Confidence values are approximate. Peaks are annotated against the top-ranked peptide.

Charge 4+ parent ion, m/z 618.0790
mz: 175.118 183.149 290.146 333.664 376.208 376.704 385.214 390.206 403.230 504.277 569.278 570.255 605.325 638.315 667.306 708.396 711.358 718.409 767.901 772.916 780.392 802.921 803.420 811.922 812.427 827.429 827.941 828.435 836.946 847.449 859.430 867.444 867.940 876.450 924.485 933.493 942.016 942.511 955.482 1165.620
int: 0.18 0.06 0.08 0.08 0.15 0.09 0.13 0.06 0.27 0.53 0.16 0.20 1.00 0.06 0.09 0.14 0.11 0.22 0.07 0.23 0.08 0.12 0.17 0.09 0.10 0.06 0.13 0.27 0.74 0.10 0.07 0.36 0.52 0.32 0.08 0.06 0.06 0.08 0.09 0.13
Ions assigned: 175.118 is y1 +R, 290.146 is y2 +D, 403.230 is y3 +L, 504.277 is y4 +T, 605.325 is y5 +T, 718.409 is y6 +I, 847.449 is y7 +E, 708.396 is y12^2+, 772.916 is y13^2+ +E, 836.946 is y14^2+ +Q, 942.016 is y16^2+ +PI, 811.922 is b14^2+, 876.450 is b15^2+ +E, 827.941 is y14-H2O^2+, 828.435 is y14-NH3^2+, 933.493 is y16-NH3^2+, 570.255 is b5-NH3, 667.306 is b6-NH3, 333.664 is b6-H2O^2+, 780.392 is b7-NH3, 390.206 is b7-H2O^2+, 711.358 is b12-NH3^2+, 767.901 is b13-NH3^2+, 802.921 is b14-H2O^2+, 803.420 is b14-NH3^2+, 867.444 is b15-H2O^2+, 867.940 is b15-NH3^2+, 924.485 is b16-NH3^2+, 812.427 is b14^2+ isotope, 942.511 is y16^2+ isotope
Sequence: QQKSDPIQEIRDLAEITTLDR
How sure: 0.99
Precursor mass error: -0.1 ppm
Intensity explained: 87%
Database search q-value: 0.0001
Residues whose order the peaks leave open: Q1-D5, P6-I7, I10-A14

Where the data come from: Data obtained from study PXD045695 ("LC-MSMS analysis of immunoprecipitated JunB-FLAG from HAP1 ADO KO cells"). The sample is from Homo sapiens. Conditions of this sample: strain: HAP1; material: cells; genotype: ADO knockout, transfected with JUNB-FLAG plasmid; health: chronic myelogenous leukemia derived cell line; treatment: non-targeting control siRNA; dose: 25 nM siRNA; medium: IMDM; extract: JUNB-FLAG immunoprecipitation (Flag-Trap), Arg-C digest. Acquired on Orbitrap Eclipse with HCD.